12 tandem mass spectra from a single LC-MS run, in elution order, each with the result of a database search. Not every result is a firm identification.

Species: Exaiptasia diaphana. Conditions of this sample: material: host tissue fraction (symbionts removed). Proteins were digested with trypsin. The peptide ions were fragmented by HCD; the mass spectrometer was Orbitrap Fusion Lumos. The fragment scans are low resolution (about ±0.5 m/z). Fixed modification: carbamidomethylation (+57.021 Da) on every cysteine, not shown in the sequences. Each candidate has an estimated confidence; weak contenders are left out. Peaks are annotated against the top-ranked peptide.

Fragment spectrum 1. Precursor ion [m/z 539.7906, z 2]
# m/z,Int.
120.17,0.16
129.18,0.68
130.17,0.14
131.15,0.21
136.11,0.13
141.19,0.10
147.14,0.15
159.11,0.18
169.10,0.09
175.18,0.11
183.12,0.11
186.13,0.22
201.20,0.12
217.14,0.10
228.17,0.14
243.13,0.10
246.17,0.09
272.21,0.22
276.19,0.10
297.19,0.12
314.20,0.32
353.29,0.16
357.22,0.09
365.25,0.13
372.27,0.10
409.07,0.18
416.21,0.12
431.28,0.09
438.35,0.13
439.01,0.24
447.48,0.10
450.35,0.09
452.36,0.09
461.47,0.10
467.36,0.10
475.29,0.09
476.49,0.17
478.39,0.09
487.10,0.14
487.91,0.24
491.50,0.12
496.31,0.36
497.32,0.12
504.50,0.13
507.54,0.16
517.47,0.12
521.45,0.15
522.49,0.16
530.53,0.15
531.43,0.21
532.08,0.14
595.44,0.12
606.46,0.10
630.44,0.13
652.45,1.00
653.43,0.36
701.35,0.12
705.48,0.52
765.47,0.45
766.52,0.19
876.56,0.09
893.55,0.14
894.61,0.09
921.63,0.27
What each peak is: b2-NH3 at 169.10, y1 at 175.18, b2 at 186.13, y2 at 272.21, b3-NH3 at 297.19, b3 at 314.20, y8++ at 447.48, y4 at 496.31, y4 isotope at 497.32, y9++ at 504.50, y5 at 595.44, y6 at 652.45, y6 isotope at 653.43, y7 at 765.47, y7 isotope at 766.52, y8-NH3 or a9 at 876.56, y8 at 893.55, y8 isotope at 894.61
Peptide: ANQLGVSHPR
Est. probability: 0.99
Error: -1.2 ppm
Species: Exaiptasia diaphana
Observed mass: 1077.567 Da

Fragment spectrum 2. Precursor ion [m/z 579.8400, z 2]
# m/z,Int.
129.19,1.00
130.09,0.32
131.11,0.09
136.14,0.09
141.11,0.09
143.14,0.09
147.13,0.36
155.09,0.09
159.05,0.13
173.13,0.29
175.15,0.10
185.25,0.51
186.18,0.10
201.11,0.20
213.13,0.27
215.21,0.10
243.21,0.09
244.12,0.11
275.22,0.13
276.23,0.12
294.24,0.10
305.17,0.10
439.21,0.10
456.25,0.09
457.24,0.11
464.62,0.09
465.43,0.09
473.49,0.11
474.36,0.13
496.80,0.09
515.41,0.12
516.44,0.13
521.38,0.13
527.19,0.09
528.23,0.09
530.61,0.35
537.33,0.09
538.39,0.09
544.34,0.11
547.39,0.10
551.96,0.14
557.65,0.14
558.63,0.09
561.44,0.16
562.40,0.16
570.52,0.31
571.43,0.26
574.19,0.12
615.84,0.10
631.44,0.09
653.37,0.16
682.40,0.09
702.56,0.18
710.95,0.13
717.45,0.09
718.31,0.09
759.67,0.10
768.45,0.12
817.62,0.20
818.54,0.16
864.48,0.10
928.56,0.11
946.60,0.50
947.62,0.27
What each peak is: y1-H2O at 129.19, y1 at 147.13, a2 at 185.25, b2 at 213.13, y2 at 275.22, b4-H2O at 439.21, b4 at 457.24, y4 at 516.44, b5 at 528.23, y9++ at 530.61, precursor-H2O++ at 570.52, y5 at 631.44, y6 at 702.56, y7 at 817.62, y8-H2O at 928.56, y8 at 946.60, y8 isotope at 947.62
Peptide: VLEDADLKKK
Est. probability: 0.99
Error: -0.1 ppm
Species: Exaiptasia diaphana
Observed mass: 1157.665 Da

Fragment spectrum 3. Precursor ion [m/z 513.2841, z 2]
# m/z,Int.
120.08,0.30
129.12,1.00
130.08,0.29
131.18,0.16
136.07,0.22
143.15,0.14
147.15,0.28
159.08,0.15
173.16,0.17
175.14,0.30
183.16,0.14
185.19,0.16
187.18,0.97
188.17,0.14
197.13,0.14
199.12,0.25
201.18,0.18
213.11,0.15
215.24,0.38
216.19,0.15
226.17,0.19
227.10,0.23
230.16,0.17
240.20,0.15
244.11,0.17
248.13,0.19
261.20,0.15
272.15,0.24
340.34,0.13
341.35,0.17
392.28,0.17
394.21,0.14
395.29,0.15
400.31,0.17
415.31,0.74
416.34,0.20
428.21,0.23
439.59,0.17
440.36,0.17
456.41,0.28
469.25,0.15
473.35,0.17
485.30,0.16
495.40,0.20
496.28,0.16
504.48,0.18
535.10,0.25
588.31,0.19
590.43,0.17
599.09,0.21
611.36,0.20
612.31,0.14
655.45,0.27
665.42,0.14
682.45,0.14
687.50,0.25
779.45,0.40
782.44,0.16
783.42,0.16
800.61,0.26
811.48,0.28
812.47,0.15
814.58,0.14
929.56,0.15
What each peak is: y1-H2O at 129.12, y1 at 147.15, a2 at 187.18, b2-H2O at 197.13, b2 at 215.24, y2 at 261.20, y4 or b4 at 415.31, precursor-H2O++ at 504.48, y6 or b6 at 611.36, y7-NH3 at 665.42, y7 at 682.45, y8 at 811.48, y8 isotope at 812.47
Peptide: TIEAPVPGNK
Est. probability: 0.90
Error: -1.6 ppm
Observed mass: 1024.554 Da

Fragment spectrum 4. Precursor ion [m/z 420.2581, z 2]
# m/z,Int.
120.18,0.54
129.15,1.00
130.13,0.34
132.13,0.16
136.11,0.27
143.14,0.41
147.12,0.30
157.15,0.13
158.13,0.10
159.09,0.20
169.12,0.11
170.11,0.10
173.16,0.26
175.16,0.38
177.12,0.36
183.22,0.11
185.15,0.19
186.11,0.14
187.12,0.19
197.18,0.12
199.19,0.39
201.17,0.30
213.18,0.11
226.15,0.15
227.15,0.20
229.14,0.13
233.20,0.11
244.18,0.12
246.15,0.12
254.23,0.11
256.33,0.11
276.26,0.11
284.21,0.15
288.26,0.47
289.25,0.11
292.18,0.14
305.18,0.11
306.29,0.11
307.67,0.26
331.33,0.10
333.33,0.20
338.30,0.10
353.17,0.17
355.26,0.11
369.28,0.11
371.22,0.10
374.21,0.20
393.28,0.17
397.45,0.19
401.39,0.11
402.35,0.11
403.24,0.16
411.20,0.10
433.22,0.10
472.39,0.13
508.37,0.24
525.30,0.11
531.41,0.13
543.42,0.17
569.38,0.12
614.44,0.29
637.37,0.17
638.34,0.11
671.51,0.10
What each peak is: y1-H2O at 129.15, y1 at 147.12, b2-NH3 at 185.15, y2 at 284.21, y3 at 397.45, precursor-H2O++ at 411.20, y4 at 525.30
Peptide: NSLKIHK
Est. probability: 0.75
Observed mass: 838.502 Da

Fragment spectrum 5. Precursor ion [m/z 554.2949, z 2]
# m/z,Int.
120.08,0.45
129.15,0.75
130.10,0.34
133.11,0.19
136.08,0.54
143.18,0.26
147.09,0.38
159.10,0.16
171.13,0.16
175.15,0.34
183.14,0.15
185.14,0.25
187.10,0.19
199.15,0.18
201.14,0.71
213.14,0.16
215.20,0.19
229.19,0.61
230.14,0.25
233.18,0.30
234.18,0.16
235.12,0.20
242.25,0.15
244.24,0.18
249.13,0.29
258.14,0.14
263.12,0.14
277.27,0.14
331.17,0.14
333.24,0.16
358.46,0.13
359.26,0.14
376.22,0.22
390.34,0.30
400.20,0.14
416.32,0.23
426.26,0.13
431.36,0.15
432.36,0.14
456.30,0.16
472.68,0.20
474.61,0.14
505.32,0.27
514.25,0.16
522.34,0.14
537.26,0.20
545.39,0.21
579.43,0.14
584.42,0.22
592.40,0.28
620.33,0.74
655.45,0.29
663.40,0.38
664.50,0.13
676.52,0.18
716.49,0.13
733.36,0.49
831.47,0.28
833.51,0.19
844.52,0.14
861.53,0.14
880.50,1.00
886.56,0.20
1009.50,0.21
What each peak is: imm F at 120.08, y1-H2O at 129.15, y1 at 147.09, a2 at 249.13, b2 at 277.27, y3 at 333.24, y7++ at 416.32, precursor-H2O++ at 545.39, y5 at 579.43, y6 at 716.49, y7 at 831.47
Peptide: YLDHFVSVK
Est. probability: 0.99
Error: -0.7 ppm
Observed mass: 1106.575 Da

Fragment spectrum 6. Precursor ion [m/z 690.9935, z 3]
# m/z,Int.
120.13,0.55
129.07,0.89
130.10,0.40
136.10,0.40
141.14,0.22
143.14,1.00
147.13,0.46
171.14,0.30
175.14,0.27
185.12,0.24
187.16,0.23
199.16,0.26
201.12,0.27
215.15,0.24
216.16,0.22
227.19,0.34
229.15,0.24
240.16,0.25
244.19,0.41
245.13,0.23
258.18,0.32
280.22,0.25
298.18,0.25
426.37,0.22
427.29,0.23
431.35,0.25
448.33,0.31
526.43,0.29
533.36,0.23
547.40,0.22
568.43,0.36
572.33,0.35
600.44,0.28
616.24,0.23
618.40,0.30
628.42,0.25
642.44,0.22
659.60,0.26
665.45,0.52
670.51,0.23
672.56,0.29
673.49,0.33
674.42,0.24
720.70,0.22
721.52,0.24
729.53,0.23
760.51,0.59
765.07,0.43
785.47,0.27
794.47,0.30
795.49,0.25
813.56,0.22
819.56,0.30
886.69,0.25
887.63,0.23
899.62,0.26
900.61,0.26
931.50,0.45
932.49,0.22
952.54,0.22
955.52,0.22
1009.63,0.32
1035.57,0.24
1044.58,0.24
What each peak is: imm F at 120.13, y1-H2O at 129.07, a2 at 143.14, y1 at 147.13, b2 at 171.14, y4-H2O at 533.36, y9++ at 572.33, y11++ at 665.45, y12++ at 729.53, y13++ at 765.07, y6 at 794.47, y7 at 931.50, y7 isotope at 932.49, y8 at 1044.58
Peptide: GIQDEAQGEVIHNEEFQK
Est. probability: 0.99
Error: -3.3 ppm
Species: Exaiptasia diaphana
Observed mass: 2069.959 Da

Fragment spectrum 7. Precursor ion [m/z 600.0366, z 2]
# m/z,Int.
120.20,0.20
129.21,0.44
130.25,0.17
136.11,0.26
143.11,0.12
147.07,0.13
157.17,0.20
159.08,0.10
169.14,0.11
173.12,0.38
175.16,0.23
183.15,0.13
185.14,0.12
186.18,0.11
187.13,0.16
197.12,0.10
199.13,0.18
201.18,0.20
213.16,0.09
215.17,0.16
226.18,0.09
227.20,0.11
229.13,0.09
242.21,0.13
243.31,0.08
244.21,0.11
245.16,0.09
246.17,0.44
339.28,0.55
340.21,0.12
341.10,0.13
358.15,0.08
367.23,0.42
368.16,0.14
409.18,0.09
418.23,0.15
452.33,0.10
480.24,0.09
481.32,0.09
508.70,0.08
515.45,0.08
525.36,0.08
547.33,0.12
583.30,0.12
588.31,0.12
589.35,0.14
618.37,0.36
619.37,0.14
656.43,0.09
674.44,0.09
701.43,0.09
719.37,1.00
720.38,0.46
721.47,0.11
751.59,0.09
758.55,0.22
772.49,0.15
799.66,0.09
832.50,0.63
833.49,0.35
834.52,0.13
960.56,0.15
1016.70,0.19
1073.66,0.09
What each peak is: none made
Peptide: unknown
Observed mass: 1198.059 Da

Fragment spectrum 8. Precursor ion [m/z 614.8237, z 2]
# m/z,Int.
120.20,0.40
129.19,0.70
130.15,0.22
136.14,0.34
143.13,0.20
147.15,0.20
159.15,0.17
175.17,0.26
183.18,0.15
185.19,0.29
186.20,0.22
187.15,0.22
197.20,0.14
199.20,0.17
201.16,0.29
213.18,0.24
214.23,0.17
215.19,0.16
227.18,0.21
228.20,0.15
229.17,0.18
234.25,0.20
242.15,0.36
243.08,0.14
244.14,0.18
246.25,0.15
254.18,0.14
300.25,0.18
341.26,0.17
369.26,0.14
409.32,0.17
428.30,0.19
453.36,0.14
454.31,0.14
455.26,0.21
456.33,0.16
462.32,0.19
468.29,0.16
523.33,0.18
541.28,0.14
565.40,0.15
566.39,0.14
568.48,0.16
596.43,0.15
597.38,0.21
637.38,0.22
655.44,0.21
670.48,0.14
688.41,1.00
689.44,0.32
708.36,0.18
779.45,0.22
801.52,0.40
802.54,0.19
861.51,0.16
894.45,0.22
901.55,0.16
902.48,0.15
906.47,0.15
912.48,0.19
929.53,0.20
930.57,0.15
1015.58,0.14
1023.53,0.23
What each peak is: y1-H2O at 129.19, y1 at 147.15, a2 at 159.15, b2 at 187.15, y2 at 234.25, b3 at 300.25, b4 at 428.30, y4 at 462.32, b5-H2O at 523.33, b5 at 541.28, y6 at 688.41, y6 isotope at 689.44, y7 at 801.52, y7 isotope at 802.54, y8 at 929.53, y8 isotope at 930.57
Peptide: ADIQLPEIDSK
Est. probability: 0.95
Error: -1.5 ppm
Observed mass: 1227.633 Da

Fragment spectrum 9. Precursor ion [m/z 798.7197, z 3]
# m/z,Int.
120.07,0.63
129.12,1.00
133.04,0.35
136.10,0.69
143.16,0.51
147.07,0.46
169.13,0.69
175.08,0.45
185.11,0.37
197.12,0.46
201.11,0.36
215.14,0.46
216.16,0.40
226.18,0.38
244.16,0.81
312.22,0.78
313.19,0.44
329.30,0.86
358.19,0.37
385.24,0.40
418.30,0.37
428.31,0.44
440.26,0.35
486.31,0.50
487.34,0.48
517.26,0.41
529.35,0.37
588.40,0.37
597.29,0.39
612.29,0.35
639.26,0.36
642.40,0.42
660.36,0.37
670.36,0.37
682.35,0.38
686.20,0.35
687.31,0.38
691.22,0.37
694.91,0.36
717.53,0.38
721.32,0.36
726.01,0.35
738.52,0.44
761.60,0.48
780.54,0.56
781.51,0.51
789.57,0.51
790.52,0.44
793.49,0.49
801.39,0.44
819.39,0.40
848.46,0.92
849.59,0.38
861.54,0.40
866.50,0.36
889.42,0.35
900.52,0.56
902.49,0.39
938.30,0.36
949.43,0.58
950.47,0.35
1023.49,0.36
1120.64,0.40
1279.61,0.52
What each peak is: none made
Peptide: none found
Observed mass: 2393.137 Da

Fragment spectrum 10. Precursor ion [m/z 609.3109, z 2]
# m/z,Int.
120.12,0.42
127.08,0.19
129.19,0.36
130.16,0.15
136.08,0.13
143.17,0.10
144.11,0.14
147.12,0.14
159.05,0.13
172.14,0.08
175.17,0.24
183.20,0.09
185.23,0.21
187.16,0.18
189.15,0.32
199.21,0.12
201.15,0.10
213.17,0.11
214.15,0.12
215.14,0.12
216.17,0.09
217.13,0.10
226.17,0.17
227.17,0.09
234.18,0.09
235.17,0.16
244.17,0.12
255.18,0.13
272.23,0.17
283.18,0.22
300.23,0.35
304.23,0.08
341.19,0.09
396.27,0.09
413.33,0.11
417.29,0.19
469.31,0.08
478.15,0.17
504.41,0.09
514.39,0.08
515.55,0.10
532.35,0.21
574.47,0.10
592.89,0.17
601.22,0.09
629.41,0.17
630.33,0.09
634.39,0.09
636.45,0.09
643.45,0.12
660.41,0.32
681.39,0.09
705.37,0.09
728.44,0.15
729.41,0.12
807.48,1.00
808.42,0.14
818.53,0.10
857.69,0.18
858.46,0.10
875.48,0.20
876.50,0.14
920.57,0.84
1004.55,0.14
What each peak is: imm F at 120.12, y1 at 175.17, b3 at 214.15, y2-NH3 at 255.18, y2 at 272.23, y4 at 514.39, y5 at 629.41, y5 isotope at 630.33, y6 at 728.44, y7 at 875.48, y7 isotope at 876.50, y8 at 1004.55
Peptide: GGVEFVDEIPR
Est. probability: 0.90
Error: -1.3 ppm
Species: Exaiptasia diaphana
Observed mass: 1216.607 Da

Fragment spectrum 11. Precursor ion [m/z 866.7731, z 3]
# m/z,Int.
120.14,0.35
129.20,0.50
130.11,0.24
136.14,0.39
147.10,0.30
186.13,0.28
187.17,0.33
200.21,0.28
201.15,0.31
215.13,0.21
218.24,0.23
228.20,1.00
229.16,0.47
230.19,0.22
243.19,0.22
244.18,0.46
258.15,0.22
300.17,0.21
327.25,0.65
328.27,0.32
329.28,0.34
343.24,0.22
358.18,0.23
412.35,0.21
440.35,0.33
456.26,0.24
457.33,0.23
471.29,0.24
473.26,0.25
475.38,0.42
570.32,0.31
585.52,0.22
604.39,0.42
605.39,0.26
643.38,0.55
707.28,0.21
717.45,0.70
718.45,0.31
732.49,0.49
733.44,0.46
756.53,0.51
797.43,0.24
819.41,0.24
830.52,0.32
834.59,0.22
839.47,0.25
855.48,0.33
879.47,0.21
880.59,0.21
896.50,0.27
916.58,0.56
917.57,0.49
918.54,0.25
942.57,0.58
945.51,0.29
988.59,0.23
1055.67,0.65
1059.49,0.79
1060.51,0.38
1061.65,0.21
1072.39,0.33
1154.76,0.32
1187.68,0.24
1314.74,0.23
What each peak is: none made
Peptide: not identified
Observed mass: 2597.297 Da

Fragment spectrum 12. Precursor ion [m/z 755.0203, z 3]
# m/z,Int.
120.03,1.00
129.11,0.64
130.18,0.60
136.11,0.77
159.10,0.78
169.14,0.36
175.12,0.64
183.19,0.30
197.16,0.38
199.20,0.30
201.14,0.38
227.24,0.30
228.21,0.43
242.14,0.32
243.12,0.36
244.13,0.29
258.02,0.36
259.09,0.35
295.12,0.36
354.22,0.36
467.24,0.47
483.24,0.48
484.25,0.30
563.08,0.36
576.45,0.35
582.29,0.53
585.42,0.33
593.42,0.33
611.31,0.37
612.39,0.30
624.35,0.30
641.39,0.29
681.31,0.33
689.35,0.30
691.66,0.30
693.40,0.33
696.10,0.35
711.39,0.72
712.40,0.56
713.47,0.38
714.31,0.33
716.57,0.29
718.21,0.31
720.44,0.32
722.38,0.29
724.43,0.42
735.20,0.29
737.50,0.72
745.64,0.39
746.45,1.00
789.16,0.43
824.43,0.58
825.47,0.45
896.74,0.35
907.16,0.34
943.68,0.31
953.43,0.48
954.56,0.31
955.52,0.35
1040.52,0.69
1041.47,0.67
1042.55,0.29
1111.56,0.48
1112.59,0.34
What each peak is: none made
Peptide: no peptide assigned
Observed mass: 2262.039 Da